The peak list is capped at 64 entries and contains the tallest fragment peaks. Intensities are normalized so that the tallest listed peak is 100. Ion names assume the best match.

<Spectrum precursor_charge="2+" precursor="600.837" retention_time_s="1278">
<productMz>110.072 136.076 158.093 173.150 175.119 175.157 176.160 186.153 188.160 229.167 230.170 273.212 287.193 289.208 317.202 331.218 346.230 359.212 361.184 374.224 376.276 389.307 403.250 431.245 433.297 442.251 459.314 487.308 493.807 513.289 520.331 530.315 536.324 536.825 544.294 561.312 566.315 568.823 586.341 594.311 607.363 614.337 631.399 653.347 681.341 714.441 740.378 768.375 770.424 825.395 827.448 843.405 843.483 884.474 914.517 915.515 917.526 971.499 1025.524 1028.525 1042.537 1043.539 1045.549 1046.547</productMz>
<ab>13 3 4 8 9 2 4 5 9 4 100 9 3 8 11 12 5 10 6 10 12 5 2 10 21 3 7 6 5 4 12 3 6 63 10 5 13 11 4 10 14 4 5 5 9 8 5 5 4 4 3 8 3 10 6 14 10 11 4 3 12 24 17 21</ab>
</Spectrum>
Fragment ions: y(1) +K(+229.16) at 376.276, y(2) +G at 433.297, y(3) +S at 520.331, y(4) +S at 607.363, y(5) +Y at 770.424, y(6) +G at 827.448, y(7) +G at 884.474, b(1) +(+229.16)-S at 317.202, b(2) +G at 374.224, b(3) +G at 431.245, b(4) +Y at 594.311, b(5) +S at 681.341, b(6) +S at 768.375, b(7) +G at 825.395, a(1) at 289.208, a(2) at 346.230, a(3) at 403.250, a(4) at 566.315, a(5) at 653.347, a(6) at 740.378, imm(Y) at 136.076, whole tag at 230.170
Interpretation: (+229.16)-SGGYSSGK(+229.16)
Confidence in the match: near certain, 99%
Also possible: none close
Chemical formula: C46[13C]8H87N11[15N]2O17; Monoisotopic mass: 1199.6552 Da; Bonds covered: 7 of 7; Source protein: Protein disulfide-isomerase A6 (Pdia6, Q922R8); Organism: Mus musculus; Observed mass: 1199.659 Da; Order not shown by the fragments: none

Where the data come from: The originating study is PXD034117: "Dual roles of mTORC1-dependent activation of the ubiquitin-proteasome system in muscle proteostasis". The sample originates from Mus musculus. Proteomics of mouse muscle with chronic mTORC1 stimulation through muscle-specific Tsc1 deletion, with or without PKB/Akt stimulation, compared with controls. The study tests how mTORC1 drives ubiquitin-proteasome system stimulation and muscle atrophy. The sample: material: skeletal muscle. Proteins were subjected to digestion with trypsin. MS instrument: Q Exactive HF.